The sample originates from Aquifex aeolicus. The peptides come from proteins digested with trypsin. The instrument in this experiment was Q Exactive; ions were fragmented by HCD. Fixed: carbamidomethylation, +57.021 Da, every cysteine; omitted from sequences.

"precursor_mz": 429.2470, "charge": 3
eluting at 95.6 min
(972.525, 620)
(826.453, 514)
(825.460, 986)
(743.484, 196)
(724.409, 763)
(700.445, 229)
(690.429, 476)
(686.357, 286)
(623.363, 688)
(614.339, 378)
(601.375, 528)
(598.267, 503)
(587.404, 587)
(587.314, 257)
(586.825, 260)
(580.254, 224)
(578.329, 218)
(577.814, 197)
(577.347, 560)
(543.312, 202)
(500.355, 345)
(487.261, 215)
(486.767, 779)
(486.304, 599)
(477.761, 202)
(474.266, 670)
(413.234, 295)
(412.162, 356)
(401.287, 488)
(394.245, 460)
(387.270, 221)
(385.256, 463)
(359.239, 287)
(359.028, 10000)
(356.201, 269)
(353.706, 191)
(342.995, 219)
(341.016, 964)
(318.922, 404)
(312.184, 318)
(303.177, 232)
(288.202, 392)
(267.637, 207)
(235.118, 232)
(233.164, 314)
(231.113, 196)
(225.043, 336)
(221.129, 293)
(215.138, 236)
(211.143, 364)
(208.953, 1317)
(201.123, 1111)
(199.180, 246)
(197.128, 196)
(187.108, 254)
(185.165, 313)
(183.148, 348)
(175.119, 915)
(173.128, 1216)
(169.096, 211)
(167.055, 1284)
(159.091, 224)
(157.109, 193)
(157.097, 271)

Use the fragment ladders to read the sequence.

A neutral mass of 1284.719 Da follows from the precursor at m/z 429.2470 with charge 3+.

The y series goes from the C-terminus, and its starting value is water plus a proton (19.018):
y1 175.119: +156.101 = R
y2 288.202: +113.083 = L/I
y3 385.256: +97.054 = P
y4 486.304: +101.048 = T
y5 623.363: +137.059 = H
y6 724.409: +101.046 = T
y7 825.460: +101.051 = T
y8 972.525: +147.065 = F
Taking the last y ion from MH+ leaves 313.20 = an unread stretch

Result: [313.20]FTTHTPLR, incomplete where a mass is shown. L is written for L/I.

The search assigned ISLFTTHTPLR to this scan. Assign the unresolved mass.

- ISL: calculated 313.200, observed 313.20
Peptide mass: 1284.719 Da (calculated).

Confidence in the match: 99%
Annotation:
157.109,y1-H2O
173.128,a2
175.119,y1
201.123,b2
288.202,y2
303.177,y5-H2O^2+
312.184,y5^2+
353.706,y6-H2O^2+
385.256,y3
413.234,y7^2+
477.761,y8-H2O^2+
486.304,y4
486.767,y8^2+
543.312,y9^2+
577.814,y10-H2O^2+
586.825,y10^2+
623.363,y5
724.409,y6
825.460,y7
972.525,y8